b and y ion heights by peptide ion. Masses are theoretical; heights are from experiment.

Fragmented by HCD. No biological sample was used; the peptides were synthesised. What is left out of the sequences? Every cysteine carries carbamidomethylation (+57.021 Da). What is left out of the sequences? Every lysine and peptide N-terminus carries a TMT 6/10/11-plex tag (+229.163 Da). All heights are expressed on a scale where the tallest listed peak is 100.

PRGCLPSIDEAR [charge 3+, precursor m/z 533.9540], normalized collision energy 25
pk 1117.531 1 y10
pk 997.545 1 b7
pk 900.479 2 y8
pk 813.460 6 b5
pk 787.394 22 y7
pk 713.372 15 b11^2
pk 690.342 7 y6
pk 677.853 100 b10^2
pk 613.332 67 b9^2
pk 603.310 4 y5
pk 555.818 6 b8^2
pk 540.346 1 b3
pk 499.276 7 b7^2
pk 490.226 3 y4
pk 455.760 4 b6^2
pk 407.234 16 b5^2
pk 394.201 16 y7^2
pk 375.199 23 y3
pk 350.692 4 b4^2
pk 246.156 59 y2
pk 242.166 2 b2^2
pk 175.119 10 y1

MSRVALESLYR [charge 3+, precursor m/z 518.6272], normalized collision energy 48
pk 1016.576 5 b7
pk 950.531 8 y8
pk 851.462 17 y7
pk 780.425 15 y6
pk 774.449 2 b5
pk 703.412 2 b4
pk 667.341 23 y5
pk 597.336 2 y10^2
pk 552.308 15 b8^2
pk 538.298 66 y4
pk 508.792 40 b7^2
pk 451.266 8 y3
pk 448.243 18 b2
pk 444.270 14 b6^2
pk 387.728 14 b5^2
pk 361.211 35 b1
pk 352.210 4 b4^2
pk 338.182 15 y2
pk 302.676 28 b3^2
pk 175.119 100 y1

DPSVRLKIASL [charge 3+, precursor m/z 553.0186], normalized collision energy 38
pk 873.597 2 y6
pk 760.513 2 y5
pk 656.929 100 y10^2
pk 628.350 2 b4
pk 564.887 2 y8^2
pk 529.282 7 b3
pk 392.729 3 b5^2
pk 345.197 64 b1
pk 219.134 4 y2
pk 132.102 2 y1

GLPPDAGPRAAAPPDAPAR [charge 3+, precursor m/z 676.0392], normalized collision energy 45
pk 936.490 10 y10
pk 865.453 9 y9
pk 842.454 1 b16^2
pk 837.467 8 b7
pk 813.921 2 y17^2
pk 806.936 7 b15^2
pk 794.416 7 y8
pk 780.445 7 b6
pk 765.395 1 y16^2
pk 723.378 20 y7
pk 709.408 27 b5
pk 700.896 1 b13^2
pk 659.355 15 y14^2
pk 652.370 14 b12^2
pk 626.326 6 y6
pk 616.851 5 b11^2
pk 595.325 11 y12^2
pk 581.333 1 b10^2
pk 545.814 2 b9^2
pk 529.273 4 y5
pk 497.328 4 b3
pk 414.246 100 y4
pk 400.276 55 b2
pk 362.193 2 y7^2
pk 343.209 11 y3
pk 287.192 51 b1
pk 246.156 3 y2
pk 175.119 43 y1

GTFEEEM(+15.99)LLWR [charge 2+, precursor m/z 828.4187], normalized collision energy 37
pk 1481.718 4 b10
pk 1295.639 4 b9
pk 1268.598 1 y9
pk 1182.555 9 b8
pk 1069.471 19 b7
pk 922.436 81 b6
pk 863.444 1 y6
pk 793.393 63 b5
pk 734.402 4 y5
pk 664.350 63 b4
pk 587.366 22 y4
pk 535.308 26 b3
pk 474.282 16 y3
pk 388.239 29 b2
pk 361.198 22 y2
pk 287.192 29 b1
pk 175.119 100 y1

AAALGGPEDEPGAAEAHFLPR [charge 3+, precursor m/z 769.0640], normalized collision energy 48
pk 1294.648 1 b12
pk 1165.611 11 y11
pk 1140.573 2 b10
pk 1068.558 7 y10
pk 1011.531 9 b9
pk 940.500 6 y8
pk 896.504 3 b8
pk 869.463 5 y7
pk 740.420 15 y6
pk 670.409 51 b6
pk 669.383 9 y5
pk 613.387 41 b5
pk 556.366 35 b4
pk 532.324 14 y4
pk 443.282 100 b3
pk 385.256 8 y3
pk 372.244 53 b2
pk 335.195 3 y5^2
pk 301.207 29 b1
pk 272.172 21 y2
pk 175.119 14 y1

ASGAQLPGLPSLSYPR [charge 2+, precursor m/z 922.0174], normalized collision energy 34
pk 1571.863 1 b14
pk 1542.828 14 y15
pk 1455.795 8 y14
pk 1408.800 3 b13
pk 1398.774 4 y13
pk 1327.737 9 y12
pk 1321.768 3 b12
pk 1199.678 19 y11
pk 1086.594 100 y10
pk 1024.599 35 b9
pk 989.541 8 y9
pk 932.520 3 y8
pk 911.515 15 b8
pk 854.493 2 b7
pk 819.436 36 y7
pk 757.441 93 b6
pk 722.383 2 y6
pk 644.357 85 b5
pk 635.351 3 y5
pk 522.267 10 y4
pk 516.298 27 b4
pk 445.261 15 b3
pk 435.235 6 y3
pk 388.239 17 b2
pk 301.207 34 b1
pk 272.172 16 y2
pk 175.119 7 y1

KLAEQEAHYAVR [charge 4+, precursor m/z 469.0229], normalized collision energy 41
pk 1157.693 2 b6
pk 1028.651 2 b5
pk 900.592 7 b4
pk 845.426 6 y7
pk 771.549 4 b3
pk 716.384 13 y6
pk 700.512 2 b2
pk 645.347 29 y5
pk 614.869 21 b7^2
pk 587.428 6 b1
pk 579.350 74 b6^2
pk 514.829 87 b5^2
pk 510.289 5 b9^3
pk 508.288 96 y4
pk 450.800 100 b4^2
pk 386.278 42 b3^2
pk 358.696 2 y6^2
pk 350.760 20 b2^2
pk 345.224 36 y3
pk 323.177 20 y5^2
pk 294.218 14 b1^2
pk 274.187 8 y2
pk 175.119 58 y1